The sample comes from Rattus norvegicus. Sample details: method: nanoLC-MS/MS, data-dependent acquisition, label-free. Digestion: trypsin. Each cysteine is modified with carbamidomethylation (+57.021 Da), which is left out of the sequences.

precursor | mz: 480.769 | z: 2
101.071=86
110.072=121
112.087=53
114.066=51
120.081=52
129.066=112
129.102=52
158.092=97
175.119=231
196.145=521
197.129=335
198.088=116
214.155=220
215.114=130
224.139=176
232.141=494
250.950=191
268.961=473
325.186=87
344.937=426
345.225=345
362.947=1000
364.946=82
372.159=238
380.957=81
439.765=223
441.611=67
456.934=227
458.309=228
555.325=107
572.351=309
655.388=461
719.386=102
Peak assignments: 101.071: a1, 112.087: immonium R-NH3, 158.092: y1-NH3, 175.119: y1, 214.155: a2, 215.114: y2-NH3, 224.139: b2-H2O, 232.141: y2, 325.186: b3-CH4SO, 345.225: y3, 372.159: b3-NH3, 458.309: y4, 555.325: y5-NH3, 572.351: y5, 655.388: y6-CH4SO, 719.386: y6
Match: QLM(+15.99)NLLGR
Estimated confidence: high
Mods: oxidation on M3
Theoretical neutral mass: 959.5222 Da
Bonds covered: 6 of 7
Protein: RCG31965 (Mup5, A6KDY3)
Taxon: Rattus norvegicus
Measured neutral mass: 959.523 Da
Order not shown by the fragments: Q1-L2